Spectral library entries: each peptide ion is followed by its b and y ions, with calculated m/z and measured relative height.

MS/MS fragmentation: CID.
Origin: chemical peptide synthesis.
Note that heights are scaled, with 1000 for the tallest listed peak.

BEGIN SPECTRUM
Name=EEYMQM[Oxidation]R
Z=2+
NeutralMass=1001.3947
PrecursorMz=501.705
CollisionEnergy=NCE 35
175.119 [100] = y1
259.092 [100] = b2
291.130 [67] = y4^2+
322.154 [433] = y2
372.662 [867] = y5^2+
450.213 [1000] = y3
581.253 [467] = y4
744.317 [267] = y5
END SPECTRUM

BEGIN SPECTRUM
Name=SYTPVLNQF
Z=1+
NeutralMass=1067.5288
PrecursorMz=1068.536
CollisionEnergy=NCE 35
408.188 [40] = y3
521.272 [120] = y4
548.271 [40] = b5
620.340 [10] = y5
661.356 [140] = b6
717.393 [1000] = y6
775.398 [100] = b7
818.441 [390] = y7
903.457 [700] = b8
END SPECTRUM

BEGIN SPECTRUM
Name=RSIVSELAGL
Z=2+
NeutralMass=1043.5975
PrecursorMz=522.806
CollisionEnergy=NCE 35
189.123 [370] = y2
260.160 [210] = y3
357.224 [40] = b3
373.245 [110] = y4
393.229 [220] = b7^2+
428.748 [650] = b8^2+
456.293 [260] = b4
457.259 [920] = b9^2+
502.287 [60] = y5
543.325 [50] = b5
589.319 [170] = y6
672.367 [160] = b6
688.388 [20] = y7
785.452 [490] = b7
801.472 [20] = y8
856.489 [1000] = b8
913.510 [400] = b9
END SPECTRUM

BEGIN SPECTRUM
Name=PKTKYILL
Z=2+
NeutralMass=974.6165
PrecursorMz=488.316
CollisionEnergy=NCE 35
226.155 [130] = b2
245.186 [110] = y2
327.203 [10] = b3
358.270 [10] = y3
366.226 [30] = b6^2+
422.768 [1000] = b7^2+
439.789 [60] = y7^2+
455.298 [30] = b4
521.333 [20] = y4
618.361 [30] = b5
649.428 [30] = y5
731.445 [190] = b6
750.476 [320] = y6
844.529 [110] = b7
878.571 [30] = y7
END SPECTRUM